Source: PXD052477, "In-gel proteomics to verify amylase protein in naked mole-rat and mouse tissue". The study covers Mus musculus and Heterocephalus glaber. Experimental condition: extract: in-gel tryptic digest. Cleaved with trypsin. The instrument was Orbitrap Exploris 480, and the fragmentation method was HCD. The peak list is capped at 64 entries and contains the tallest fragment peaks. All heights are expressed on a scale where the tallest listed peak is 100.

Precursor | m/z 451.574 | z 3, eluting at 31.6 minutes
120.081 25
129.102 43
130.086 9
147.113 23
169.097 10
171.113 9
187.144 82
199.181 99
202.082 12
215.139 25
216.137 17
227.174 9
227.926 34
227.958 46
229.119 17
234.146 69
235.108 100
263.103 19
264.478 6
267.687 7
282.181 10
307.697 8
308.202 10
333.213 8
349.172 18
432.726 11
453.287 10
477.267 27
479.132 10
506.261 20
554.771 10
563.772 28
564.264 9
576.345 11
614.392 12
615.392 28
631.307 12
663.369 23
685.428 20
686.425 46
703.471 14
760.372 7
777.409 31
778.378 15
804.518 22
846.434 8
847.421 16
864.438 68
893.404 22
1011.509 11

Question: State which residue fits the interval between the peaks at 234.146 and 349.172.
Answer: A gap of 115.026 fits aspartate (D), residue mass 115.027.

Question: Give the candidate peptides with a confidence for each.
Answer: LIDFSNSVKDSK (very high, 99%)

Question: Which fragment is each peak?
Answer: {"int(FS)": 235.108, "a2+": 199.181, "y2+": 234.146, "y8+": 864.438, "y1-H2O+": 129.102, "y7+": 777.409, "y10++": 563.772, "y4+": 477.267, "imm. F": 120.081, "y6+": 663.369, "y1+": 147.113, "y9++": 506.261, "int(DF)": 263.103, "y3+": 349.172, "int(ID)": 229.119, "y2-H2O+": 216.137, "y8-NH3+": 847.421, "int(SN)": 202.082, "y5+": 576.345, "y8++": 432.726, "y9+": 1011.509, "y10-H2O++": 554.771, "b2+": 227.174, "y1-NH3+": 130.086, "y8-H2O+": 846.434, "y7-NH3+": 760.372}

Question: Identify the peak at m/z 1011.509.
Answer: You are looking at y9+ at m/z 1011.509, which corresponds to the last 9 residues (FSNSVKDSK), charge 1+.

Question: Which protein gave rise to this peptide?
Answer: Plastin-3 (Pls3, B1AX58, Mus musculus), residues 298 to 309.

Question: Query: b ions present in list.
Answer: b2.

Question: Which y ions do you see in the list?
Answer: y1, y2, y3, y4, y5, y6, y7, y8, y9 and y10.